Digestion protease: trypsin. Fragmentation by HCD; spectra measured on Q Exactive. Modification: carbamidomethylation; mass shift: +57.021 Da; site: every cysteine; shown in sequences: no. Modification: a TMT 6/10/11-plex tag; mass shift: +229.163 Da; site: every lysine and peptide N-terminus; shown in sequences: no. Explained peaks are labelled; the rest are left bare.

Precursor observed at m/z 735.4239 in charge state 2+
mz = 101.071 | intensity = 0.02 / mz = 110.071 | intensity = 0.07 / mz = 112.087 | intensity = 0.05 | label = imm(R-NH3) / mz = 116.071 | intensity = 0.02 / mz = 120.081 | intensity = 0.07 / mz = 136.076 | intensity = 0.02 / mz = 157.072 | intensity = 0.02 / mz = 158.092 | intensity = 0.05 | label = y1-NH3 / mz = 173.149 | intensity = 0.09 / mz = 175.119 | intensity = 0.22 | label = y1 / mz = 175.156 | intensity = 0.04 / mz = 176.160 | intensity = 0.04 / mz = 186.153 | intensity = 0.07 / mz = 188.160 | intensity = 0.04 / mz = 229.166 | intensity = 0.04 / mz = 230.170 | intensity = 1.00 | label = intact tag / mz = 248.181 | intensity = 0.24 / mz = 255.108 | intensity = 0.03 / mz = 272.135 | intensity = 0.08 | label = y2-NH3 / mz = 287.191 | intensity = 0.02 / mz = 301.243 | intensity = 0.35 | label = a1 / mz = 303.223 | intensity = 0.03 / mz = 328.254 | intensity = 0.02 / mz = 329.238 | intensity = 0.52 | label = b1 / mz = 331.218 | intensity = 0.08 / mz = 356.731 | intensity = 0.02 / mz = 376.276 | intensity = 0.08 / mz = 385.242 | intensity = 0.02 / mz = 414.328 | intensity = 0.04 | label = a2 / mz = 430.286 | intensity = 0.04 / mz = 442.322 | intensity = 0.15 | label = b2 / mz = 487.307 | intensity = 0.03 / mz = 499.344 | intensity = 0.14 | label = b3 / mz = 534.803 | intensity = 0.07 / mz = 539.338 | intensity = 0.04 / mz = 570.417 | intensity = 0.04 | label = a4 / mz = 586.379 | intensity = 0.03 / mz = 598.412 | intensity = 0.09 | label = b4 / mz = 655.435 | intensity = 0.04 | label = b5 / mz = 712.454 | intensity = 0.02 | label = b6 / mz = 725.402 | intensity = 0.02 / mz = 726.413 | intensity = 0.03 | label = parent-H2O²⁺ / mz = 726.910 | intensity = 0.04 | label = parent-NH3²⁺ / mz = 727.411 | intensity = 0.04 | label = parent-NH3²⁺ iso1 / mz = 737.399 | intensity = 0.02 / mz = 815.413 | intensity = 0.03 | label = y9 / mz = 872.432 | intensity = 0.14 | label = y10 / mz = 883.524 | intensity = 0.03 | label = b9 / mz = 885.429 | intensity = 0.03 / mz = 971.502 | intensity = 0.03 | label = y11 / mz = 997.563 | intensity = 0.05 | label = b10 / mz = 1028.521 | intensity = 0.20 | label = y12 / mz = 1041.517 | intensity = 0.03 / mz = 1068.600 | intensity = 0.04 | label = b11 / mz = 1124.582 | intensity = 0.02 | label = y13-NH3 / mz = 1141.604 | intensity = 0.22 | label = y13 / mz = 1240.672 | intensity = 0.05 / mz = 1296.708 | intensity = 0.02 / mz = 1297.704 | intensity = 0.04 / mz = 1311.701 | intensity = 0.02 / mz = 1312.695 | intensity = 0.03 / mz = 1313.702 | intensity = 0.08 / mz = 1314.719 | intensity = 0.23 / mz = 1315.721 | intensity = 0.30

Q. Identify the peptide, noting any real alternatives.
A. VIGVGGGGGNAINR
Match probability: 0.99
Looks chimeric with: TVGVCGEYK, charge 2, m/z 735.90; its peaks: 376.276 (y1) | 430.286 (b2) | 487.307 (b3) | 539.338 (y2) | 586.379 (b4) | 725.402 (y4) | 885.429 (y5) | 1041.517 (y7)